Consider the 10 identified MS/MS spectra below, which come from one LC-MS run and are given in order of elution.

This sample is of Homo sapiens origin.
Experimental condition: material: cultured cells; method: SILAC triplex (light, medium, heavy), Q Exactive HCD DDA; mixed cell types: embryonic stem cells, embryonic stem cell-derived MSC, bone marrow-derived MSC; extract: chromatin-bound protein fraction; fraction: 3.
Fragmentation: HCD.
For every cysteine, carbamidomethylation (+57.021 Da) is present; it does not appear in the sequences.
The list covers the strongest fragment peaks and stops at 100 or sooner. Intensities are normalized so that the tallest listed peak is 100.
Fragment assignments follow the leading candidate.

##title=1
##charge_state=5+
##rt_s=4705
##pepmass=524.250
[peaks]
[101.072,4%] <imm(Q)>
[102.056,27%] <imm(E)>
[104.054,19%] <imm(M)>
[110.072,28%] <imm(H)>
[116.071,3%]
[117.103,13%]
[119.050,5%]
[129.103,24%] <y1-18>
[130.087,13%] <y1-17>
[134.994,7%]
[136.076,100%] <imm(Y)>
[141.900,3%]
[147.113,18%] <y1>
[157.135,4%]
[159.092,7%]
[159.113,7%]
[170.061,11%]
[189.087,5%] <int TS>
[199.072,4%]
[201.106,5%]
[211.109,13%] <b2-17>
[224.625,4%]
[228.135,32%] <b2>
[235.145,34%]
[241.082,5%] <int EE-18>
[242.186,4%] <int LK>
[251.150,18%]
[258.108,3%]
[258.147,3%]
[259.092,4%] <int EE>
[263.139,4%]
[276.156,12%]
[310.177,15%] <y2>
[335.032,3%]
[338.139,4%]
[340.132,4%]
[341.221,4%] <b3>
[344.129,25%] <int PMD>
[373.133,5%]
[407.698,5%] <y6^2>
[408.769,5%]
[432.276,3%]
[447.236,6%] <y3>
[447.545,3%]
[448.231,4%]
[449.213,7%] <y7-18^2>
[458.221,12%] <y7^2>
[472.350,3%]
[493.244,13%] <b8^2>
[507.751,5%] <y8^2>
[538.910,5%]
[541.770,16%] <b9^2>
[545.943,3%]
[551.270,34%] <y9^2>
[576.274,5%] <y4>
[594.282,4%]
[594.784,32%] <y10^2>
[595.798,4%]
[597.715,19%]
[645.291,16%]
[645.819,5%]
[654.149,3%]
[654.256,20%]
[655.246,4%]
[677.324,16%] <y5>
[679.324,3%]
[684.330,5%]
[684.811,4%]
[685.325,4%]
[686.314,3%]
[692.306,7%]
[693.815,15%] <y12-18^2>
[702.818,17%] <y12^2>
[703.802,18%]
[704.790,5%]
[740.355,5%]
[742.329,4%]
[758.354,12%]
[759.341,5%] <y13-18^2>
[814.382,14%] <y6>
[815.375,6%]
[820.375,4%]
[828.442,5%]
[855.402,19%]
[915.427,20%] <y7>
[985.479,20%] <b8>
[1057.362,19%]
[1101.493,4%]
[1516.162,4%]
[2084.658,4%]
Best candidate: VQLKEEEEPMDTSSVTHTEHYK [firm, 99%]
PTMs: none; Molecular formula: C111H173N29O42S; Explained intensity: 59%

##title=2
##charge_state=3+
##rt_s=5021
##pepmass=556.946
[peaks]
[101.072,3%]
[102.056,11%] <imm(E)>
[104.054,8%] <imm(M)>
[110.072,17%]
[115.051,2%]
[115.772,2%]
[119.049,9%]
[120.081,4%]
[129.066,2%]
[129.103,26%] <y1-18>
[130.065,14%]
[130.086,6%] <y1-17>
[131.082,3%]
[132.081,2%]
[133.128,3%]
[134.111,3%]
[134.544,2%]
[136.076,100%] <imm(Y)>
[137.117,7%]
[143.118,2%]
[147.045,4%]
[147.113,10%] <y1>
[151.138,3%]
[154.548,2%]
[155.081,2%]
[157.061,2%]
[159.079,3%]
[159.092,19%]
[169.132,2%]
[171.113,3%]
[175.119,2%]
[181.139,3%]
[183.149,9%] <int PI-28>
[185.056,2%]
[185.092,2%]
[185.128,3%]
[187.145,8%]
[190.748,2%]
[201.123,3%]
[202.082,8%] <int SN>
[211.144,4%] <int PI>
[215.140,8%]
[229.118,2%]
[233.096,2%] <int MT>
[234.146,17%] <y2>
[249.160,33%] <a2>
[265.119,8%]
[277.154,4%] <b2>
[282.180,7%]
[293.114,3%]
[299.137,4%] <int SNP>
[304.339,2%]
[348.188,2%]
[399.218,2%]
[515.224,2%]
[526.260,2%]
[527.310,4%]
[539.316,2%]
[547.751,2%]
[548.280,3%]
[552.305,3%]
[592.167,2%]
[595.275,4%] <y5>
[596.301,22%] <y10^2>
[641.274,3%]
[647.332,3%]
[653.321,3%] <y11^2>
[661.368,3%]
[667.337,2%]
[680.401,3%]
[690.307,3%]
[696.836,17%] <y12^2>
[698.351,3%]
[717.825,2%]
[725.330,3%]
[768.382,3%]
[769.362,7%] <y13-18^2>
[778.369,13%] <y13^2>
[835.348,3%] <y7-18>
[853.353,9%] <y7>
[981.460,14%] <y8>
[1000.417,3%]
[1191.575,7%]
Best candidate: LYSNPIKEEMTESK [firm, 99%]
PTMs: none; Molecular formula: C72H117N17O26S; Explained intensity: 59%

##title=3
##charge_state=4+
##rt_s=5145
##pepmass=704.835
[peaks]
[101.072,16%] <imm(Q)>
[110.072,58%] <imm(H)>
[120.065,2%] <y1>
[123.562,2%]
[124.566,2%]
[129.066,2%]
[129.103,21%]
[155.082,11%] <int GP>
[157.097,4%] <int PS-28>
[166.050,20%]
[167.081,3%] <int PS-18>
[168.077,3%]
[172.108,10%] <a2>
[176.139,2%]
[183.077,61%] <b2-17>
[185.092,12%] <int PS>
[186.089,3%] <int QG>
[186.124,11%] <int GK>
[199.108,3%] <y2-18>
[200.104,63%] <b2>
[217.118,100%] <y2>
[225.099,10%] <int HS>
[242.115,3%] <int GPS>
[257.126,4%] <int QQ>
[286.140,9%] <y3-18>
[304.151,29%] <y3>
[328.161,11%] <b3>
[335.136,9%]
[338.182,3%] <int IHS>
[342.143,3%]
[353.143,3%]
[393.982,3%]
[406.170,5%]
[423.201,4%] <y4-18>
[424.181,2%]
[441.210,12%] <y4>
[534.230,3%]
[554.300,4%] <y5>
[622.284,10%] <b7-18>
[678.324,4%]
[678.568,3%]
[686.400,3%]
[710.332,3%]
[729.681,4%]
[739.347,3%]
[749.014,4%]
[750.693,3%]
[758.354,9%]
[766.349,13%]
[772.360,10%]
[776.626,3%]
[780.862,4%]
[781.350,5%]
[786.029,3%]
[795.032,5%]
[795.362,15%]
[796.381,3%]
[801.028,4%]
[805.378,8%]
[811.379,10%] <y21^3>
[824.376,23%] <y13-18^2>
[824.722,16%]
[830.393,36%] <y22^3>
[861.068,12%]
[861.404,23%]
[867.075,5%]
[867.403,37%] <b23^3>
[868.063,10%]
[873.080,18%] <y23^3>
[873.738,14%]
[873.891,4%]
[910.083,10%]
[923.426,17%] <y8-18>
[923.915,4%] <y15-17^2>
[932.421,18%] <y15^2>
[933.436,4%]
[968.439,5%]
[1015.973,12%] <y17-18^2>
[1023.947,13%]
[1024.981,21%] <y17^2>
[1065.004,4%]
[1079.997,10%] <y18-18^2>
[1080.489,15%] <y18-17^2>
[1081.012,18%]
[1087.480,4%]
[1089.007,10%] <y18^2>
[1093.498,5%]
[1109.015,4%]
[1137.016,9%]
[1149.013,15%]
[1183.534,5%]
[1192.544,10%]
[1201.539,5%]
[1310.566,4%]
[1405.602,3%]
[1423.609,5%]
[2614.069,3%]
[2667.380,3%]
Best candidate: AQQGPSAQGKPTYFREEEEEIHSPT [good, 90%]
PTMs: none; Molecular formula: C121H182N34O44; Explained intensity: 63%

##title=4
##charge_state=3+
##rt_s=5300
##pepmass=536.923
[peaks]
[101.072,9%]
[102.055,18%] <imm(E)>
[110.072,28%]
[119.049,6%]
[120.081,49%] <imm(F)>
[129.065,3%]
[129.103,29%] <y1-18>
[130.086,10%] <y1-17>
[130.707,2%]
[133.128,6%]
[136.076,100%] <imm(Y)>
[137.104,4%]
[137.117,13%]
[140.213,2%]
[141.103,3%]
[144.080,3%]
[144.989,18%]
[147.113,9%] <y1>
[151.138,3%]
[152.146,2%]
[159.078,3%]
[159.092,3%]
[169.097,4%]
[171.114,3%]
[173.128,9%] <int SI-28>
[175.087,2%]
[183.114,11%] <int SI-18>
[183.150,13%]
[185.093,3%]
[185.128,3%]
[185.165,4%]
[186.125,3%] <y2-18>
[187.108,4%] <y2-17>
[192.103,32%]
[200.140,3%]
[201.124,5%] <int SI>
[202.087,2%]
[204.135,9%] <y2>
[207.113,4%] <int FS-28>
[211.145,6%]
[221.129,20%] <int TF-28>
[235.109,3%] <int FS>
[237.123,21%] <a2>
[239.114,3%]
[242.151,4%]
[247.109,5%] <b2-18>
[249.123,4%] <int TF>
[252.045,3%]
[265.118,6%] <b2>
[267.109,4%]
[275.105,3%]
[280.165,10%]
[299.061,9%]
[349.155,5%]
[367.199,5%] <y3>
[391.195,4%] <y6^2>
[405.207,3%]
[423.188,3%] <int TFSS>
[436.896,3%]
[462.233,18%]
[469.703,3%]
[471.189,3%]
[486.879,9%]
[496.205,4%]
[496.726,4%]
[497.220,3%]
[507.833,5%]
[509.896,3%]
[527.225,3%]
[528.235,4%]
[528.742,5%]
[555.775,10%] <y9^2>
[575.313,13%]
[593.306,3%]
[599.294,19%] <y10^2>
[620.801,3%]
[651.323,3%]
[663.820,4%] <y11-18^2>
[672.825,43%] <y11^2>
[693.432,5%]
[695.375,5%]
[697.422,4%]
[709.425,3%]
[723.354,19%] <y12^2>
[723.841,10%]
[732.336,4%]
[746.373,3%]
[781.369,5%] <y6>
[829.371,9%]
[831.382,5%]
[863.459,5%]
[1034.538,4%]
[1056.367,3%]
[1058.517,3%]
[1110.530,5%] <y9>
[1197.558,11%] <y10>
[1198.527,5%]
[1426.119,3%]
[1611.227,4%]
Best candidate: YTFSSIEREEYGK [firm, 99%]
PTMs: none; Molecular formula: C72H105N17O25; Explained intensity: 54%

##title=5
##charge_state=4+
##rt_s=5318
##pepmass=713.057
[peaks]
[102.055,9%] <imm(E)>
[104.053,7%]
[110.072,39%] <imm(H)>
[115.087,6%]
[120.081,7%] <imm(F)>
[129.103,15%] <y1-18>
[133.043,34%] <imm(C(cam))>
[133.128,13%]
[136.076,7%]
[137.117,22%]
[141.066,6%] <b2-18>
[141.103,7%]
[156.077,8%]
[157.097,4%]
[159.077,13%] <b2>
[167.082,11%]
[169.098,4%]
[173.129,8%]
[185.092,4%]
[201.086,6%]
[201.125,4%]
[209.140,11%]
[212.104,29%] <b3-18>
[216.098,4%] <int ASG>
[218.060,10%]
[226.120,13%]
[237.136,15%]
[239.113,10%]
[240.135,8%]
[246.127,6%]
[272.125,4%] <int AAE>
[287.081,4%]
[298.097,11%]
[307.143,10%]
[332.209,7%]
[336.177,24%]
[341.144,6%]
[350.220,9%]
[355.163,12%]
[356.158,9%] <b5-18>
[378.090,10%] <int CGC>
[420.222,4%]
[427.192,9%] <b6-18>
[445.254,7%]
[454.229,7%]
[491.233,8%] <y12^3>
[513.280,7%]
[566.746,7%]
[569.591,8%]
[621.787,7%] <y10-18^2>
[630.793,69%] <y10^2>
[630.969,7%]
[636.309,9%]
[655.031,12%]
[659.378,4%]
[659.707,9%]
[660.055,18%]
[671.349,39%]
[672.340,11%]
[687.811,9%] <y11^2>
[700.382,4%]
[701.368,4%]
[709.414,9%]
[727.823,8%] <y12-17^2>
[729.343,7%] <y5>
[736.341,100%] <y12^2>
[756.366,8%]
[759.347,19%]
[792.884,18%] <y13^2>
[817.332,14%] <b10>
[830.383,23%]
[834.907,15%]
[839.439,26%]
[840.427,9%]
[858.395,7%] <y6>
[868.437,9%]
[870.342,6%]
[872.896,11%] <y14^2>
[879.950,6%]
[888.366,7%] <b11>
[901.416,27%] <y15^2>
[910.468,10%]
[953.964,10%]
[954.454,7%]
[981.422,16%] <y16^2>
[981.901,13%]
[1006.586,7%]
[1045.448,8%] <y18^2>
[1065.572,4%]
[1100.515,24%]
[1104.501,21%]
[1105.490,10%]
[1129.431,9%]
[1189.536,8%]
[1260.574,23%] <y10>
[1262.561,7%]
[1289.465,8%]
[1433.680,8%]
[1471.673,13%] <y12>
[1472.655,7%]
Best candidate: ASASGAAEDGACGCLPNPGTFEECHRK [good, 90%]
PTMs: only the fixed ones; Molecular formula: C114H177N37O43S3; Explained intensity: 44%

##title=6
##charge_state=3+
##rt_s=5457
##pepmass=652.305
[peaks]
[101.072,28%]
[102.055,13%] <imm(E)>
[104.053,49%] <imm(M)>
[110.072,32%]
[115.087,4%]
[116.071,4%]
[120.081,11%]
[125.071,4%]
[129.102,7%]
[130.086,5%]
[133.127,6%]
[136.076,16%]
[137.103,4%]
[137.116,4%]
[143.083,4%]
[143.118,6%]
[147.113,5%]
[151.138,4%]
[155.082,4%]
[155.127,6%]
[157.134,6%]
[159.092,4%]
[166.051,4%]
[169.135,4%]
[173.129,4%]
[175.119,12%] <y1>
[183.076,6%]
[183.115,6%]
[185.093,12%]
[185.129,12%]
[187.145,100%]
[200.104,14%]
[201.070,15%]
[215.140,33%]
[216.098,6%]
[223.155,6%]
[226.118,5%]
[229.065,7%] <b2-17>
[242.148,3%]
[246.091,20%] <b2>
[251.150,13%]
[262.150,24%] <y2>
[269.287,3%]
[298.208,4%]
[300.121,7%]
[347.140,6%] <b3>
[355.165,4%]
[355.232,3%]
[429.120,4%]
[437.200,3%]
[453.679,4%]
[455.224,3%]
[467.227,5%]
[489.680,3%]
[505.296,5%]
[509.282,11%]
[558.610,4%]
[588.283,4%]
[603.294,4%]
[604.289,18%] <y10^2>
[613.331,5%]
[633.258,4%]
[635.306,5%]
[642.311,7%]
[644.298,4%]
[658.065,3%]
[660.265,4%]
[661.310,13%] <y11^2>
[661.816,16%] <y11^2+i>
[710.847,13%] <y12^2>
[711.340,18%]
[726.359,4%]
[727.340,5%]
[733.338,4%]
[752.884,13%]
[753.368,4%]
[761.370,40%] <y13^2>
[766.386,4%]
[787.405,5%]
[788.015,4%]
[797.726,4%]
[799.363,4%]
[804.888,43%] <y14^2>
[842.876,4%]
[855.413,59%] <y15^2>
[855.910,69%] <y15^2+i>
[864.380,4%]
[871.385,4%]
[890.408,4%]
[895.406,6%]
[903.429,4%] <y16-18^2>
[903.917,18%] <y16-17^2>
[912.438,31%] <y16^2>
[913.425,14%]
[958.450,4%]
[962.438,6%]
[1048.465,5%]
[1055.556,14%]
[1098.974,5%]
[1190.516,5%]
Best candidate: MNTSTVNSAREELMESR [firm, 99%]
PTMs: none; Molecular formula: C76H131N25O31S2; Explained intensity: 41%

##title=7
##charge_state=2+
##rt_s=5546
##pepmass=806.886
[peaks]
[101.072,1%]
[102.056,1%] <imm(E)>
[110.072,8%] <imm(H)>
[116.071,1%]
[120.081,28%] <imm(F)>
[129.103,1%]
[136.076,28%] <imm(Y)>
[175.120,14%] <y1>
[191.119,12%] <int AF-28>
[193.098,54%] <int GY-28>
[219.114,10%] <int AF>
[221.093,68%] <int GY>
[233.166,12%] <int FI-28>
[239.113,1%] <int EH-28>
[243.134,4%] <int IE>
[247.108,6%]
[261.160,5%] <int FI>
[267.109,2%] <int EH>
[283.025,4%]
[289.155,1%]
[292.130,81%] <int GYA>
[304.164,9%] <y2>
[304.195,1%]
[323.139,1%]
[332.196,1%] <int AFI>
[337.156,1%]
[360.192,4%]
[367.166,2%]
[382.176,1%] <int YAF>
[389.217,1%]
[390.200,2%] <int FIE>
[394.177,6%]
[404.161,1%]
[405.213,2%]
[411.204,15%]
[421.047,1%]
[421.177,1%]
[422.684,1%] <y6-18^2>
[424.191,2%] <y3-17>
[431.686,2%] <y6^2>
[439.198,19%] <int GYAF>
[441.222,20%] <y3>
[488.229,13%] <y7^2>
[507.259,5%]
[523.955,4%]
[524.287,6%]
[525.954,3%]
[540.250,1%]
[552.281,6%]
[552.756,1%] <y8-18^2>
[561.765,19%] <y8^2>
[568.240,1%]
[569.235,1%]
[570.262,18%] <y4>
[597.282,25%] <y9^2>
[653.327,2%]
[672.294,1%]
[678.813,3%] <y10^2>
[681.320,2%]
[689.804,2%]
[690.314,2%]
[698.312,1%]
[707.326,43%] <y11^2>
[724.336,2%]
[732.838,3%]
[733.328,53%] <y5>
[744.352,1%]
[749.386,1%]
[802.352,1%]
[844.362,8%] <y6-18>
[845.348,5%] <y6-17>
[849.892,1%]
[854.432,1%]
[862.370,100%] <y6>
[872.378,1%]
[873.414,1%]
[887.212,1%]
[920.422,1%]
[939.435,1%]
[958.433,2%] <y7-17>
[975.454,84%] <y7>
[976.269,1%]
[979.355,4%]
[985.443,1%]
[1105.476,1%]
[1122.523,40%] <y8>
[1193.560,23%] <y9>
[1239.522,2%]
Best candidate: [Carbamyl]-RGYAFIEYEHER [good, 90%]
PTMs: carbamylation on the N-terminus; Molecular formula: C72H101N21O22; Explained intensity: 88%

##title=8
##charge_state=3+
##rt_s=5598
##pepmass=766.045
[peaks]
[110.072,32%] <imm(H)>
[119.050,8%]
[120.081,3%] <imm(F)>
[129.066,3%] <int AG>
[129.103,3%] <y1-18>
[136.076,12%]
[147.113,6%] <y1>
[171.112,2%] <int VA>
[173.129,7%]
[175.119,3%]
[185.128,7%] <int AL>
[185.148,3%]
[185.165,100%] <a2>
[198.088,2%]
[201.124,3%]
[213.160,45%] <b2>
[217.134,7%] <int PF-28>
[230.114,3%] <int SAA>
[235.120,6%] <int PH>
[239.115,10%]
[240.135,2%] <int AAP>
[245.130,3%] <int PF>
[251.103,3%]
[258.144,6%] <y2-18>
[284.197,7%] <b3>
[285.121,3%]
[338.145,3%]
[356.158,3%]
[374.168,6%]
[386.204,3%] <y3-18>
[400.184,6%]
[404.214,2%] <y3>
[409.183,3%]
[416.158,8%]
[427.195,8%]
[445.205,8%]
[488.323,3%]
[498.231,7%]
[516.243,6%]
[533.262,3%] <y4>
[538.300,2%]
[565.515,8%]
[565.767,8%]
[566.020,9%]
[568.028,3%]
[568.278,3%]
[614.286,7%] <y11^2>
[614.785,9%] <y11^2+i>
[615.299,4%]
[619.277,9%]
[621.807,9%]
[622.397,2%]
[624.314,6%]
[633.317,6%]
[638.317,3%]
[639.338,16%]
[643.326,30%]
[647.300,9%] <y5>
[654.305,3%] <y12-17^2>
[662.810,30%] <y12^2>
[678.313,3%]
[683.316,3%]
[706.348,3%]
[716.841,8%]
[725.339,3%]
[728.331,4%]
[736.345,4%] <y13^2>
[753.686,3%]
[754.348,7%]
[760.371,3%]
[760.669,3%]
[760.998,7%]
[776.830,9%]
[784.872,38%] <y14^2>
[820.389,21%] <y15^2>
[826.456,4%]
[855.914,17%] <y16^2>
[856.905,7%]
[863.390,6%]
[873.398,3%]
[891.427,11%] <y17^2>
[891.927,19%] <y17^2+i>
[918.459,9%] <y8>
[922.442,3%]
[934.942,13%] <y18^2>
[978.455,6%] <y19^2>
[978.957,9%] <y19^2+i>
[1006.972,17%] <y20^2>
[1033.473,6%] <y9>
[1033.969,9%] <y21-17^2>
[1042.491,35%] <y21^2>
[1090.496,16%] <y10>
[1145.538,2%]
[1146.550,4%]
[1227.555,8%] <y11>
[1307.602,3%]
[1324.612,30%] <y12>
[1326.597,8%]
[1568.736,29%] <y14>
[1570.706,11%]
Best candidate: LVAGSSAAAPFPHGDSALNEQEK [firm, 99%]
PTMs: none; Molecular formula: C99H154N28O35; Explained intensity: 64%

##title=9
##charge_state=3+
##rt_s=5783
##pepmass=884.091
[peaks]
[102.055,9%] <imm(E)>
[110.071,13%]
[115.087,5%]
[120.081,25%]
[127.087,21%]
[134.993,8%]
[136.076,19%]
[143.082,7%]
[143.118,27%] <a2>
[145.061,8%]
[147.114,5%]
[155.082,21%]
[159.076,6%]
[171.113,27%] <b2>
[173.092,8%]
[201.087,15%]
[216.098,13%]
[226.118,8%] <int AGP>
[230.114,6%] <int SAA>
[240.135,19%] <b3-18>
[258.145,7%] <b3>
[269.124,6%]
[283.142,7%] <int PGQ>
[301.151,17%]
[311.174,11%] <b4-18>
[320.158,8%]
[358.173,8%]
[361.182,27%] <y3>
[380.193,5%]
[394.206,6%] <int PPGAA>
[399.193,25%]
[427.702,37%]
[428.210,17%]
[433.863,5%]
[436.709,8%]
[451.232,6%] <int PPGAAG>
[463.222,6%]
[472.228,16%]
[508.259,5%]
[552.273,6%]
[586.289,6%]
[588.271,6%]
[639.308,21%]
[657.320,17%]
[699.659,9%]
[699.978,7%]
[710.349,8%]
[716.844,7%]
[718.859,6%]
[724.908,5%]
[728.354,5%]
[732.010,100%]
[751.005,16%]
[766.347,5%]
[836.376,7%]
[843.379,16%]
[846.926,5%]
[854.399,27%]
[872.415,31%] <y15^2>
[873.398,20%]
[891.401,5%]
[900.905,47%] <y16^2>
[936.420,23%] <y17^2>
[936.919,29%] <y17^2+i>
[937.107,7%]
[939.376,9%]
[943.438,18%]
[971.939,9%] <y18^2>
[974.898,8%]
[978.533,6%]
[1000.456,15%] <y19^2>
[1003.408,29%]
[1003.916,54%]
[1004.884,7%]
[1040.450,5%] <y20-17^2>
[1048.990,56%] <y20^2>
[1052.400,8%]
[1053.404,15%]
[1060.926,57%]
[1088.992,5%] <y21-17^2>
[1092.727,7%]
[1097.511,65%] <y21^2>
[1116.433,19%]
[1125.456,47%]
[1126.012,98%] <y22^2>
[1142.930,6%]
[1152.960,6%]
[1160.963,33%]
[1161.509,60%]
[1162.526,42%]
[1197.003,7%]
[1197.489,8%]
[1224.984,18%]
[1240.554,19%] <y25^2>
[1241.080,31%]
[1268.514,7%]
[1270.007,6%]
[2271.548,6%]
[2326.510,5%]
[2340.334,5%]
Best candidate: AVSAAGPPGAAGPGPGQLCCLREDGER [good, 90%]
PTMs: only the fixed ones; Molecular formula: C108H176N36O38S2; Explained intensity: 32%

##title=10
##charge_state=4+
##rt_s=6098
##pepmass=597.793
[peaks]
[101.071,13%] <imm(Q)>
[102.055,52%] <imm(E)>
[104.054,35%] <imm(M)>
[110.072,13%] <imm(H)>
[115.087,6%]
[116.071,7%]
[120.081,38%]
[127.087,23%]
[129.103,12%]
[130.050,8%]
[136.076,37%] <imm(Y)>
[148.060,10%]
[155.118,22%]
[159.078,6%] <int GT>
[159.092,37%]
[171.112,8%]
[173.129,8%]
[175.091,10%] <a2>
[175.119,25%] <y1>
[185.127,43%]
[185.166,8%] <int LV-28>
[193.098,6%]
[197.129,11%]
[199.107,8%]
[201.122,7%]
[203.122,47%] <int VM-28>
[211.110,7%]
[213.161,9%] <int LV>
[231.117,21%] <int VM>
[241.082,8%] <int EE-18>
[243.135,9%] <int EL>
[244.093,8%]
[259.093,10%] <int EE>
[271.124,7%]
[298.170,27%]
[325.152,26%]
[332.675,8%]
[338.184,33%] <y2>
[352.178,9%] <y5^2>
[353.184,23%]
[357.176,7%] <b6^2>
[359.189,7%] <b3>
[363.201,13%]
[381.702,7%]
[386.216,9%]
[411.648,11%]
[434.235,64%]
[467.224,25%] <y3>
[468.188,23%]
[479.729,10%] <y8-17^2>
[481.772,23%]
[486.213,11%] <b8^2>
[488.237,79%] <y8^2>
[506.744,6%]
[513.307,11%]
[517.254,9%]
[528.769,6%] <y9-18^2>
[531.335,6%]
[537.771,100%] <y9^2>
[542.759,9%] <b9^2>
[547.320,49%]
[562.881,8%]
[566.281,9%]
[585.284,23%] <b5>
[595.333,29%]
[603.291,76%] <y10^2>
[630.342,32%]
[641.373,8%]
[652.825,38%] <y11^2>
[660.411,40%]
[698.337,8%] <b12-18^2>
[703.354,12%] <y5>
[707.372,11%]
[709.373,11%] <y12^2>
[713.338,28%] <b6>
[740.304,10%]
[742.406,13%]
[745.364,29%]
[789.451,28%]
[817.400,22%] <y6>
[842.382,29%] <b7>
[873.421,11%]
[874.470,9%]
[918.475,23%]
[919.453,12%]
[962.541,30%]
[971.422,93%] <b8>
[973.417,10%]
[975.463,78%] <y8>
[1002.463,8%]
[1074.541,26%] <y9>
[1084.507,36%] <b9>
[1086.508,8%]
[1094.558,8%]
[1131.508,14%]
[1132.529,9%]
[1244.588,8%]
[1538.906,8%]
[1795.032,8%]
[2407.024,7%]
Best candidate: AMRPEQEELVMVGTNHVEYR [firm, 99%]
PTMs: none; Molecular formula: C101H162N30O33S2; Explained intensity: 52%